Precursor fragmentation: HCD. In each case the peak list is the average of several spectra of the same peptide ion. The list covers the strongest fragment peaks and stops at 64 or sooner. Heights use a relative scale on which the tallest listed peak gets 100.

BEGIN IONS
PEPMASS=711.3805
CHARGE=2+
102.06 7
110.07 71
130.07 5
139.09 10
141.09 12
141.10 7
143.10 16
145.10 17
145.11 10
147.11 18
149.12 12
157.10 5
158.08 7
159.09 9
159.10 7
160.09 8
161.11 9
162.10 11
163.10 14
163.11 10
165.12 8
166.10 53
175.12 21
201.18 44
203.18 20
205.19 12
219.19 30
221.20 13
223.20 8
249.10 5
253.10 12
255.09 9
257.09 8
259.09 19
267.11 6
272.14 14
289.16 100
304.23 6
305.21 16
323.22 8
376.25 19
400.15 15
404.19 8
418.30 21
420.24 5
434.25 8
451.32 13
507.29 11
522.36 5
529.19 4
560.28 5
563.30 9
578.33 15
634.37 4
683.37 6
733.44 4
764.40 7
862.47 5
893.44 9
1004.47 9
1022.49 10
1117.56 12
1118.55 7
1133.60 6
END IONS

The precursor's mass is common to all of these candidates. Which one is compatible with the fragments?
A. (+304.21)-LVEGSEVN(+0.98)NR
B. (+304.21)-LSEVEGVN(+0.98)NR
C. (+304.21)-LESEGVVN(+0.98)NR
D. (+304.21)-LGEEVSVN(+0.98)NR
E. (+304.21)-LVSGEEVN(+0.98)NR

Answer: B

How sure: 0.99
Matched peaks: 102.06 immonium E; 175.12 y1; 272.14 y2-NH3; 289.16 y2; 305.21 cleaved tag; 404.19 y3; 418.30 b1; 560.28 y5; 634.37 b3; 733.44 b4; 862.47 b5; 1004.47 y9; 1133.60 b8